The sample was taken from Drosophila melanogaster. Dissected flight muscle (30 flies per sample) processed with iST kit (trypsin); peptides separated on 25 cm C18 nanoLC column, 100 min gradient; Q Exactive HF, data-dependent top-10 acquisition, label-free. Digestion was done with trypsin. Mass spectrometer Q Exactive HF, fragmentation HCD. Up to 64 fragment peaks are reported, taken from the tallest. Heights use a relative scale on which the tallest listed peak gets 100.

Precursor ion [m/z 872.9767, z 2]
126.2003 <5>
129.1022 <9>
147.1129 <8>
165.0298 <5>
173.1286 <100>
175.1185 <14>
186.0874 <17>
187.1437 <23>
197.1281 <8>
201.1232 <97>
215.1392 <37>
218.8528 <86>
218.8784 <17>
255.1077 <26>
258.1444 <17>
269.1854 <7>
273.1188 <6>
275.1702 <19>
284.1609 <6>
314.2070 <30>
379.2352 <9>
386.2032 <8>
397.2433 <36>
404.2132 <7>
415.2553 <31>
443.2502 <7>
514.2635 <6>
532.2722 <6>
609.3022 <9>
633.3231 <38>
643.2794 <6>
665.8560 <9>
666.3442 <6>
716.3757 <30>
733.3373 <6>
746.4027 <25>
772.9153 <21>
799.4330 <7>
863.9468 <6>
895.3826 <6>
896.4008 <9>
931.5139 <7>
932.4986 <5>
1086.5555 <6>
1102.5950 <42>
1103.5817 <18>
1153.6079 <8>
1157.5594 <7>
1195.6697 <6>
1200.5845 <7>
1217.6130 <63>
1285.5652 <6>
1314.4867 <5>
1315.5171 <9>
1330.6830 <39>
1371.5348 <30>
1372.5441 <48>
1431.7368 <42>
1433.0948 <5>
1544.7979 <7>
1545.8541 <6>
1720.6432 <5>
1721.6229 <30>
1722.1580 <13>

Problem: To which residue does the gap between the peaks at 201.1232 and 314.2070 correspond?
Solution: A gap of 113.0838 fits leucine or isoleucine (L/I), residue mass 113.0841.

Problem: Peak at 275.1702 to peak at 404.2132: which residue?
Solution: Peak-to-peak difference 129.0430; matches glutamate (E), residue mass 129.0426.

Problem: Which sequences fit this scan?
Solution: SIITLDGNK[+57.0215]LTQEQK
Confidence: 90%
Alternative assignments: none

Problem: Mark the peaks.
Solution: 173.1286 is a2, 201.1232 is b2, 1217.6130 is y10, 1102.5950 is y9, 1431.7368 is y12, 1330.6830 is y11, 633.3231 is y5, 215.1392 is internal IT, 397.2433 is b4-H2O, 415.2553 is b4, 314.2070 is b3, 716.3757 is y12++, 746.4027 is y6, 187.1437 is internal IT-CO, 772.9153 is y13++, 275.1702 is y2, 258.1444 is y2-NH3, 665.8560 is y11++, 609.3022 is y10++, 129.1022 is y1-H2O, 197.1281 is internal IT-H2O, 147.1129 is y1, 386.2032 is y3-H2O, 931.5139 is y7, 443.2502 is internal ITLD, 1200.5845 is y10-NH3, 404.2132 is y3, 532.2722 is y4, 514.2635 is y4-H2O, 1195.6697 is b11-H2O

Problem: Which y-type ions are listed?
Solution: y1, y2, y3, y4, y5, y6, y7, y9, y10, y11, y12 and y13.